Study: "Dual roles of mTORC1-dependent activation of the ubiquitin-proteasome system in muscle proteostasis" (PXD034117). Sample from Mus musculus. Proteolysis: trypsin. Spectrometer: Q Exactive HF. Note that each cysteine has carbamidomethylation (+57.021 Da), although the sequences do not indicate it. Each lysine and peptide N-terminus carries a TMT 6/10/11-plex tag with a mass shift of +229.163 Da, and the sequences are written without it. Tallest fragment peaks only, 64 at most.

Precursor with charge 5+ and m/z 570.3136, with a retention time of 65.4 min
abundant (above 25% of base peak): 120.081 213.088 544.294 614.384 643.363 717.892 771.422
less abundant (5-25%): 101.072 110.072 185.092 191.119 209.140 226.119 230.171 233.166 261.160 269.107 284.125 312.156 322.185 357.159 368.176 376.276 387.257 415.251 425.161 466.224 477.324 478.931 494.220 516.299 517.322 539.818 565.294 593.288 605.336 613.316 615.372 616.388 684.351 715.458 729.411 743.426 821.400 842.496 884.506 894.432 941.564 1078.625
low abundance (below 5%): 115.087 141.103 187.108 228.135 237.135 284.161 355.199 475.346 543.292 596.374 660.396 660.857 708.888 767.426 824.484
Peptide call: GGAEVQIFAPDVPQMHVIDHTK
Estimated confidence: 0.99
Molecular formula: C122[13C]8H205N31[15N]2O36S | Backbone bonds with an ion: 15 of 21 | Measured neutral mass: 2846.532 Da | Residues the ladder does not order: G1-A3, F8-D11, P13-Q14
Fragment ions:
544.294,b4
213.088,internal PD
771.422,b6
120.081,imm F
643.363,b5
717.892,y10++
614.384,y3
842.496,y5
376.276,y1
477.324,y2
729.411,y4
226.119,internal PQ
415.251,b3
516.299,a4
185.092,internal PD-CO
110.072,imm H
230.171,cleaved tag
941.564,y6
101.072,imm Q
593.288,internal PQMHV
494.220,internal PQMH
615.372,a5
312.156,internal PDV
284.125,internal APD
387.257,a3
357.159,internal PQM
233.166,internal IF-CO
743.426,a6
605.336,y8++
269.107,internal MH
368.176,internal MHV
884.506,b7
539.818,y7++
261.160,internal IF
209.140,internal HV-CO
1078.625,y7
478.931,y10+++
228.135,internal VQ
824.484,y5-H2O
708.888,y10-H2O++
237.135,internal HV
596.374,y3-H2O
767.426,y11++
660.857,y9-NH3++